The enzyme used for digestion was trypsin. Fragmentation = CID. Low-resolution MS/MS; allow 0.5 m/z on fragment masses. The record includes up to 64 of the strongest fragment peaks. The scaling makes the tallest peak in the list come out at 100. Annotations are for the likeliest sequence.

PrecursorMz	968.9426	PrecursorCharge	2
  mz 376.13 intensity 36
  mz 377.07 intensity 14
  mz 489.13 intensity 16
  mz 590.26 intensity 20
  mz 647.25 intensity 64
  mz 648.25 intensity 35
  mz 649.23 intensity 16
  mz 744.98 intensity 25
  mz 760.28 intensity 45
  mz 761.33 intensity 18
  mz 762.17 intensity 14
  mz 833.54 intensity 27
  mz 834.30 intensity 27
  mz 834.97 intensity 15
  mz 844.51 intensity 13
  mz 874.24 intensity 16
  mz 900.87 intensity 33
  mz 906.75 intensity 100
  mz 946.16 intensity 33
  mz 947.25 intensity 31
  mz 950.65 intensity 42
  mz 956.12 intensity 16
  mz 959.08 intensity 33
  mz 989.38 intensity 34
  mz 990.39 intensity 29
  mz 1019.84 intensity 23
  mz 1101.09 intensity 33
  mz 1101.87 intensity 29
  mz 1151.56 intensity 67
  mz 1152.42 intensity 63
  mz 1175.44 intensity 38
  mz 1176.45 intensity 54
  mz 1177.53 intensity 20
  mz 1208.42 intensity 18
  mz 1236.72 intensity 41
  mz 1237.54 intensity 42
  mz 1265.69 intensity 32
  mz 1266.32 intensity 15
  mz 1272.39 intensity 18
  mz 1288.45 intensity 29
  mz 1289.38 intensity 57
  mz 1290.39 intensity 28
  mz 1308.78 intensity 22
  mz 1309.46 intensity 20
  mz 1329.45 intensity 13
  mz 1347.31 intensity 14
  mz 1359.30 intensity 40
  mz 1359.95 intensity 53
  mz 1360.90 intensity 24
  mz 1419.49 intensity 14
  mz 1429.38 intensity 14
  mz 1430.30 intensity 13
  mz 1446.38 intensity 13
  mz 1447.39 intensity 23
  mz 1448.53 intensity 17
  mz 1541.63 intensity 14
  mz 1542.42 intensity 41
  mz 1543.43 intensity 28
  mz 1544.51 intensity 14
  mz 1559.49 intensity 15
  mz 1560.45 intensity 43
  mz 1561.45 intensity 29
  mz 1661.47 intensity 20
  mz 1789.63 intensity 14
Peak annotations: y3 +TQK (376.13), y4 +L (489.13), y5 +T (590.26), y6 +G (647.25), y7 +L (760.28), y8 +N (874.24), y9 +D (989.38), y10 +W (1175.44), b7 (762.17), b12 (1347.31), y15-H2O++ (844.51), b11-H2O (1272.39), b12-H2O (1329.45), y6 iso1 (648.25), y7 iso1 (761.33)
Putative IDs:
1. CQAICDQWDNLGTLTQK (0.90)
Modifications: none
Elemental formula: C81H129N23O28S2
Precursor error: -5.8 ppm
Intensity explained: 21%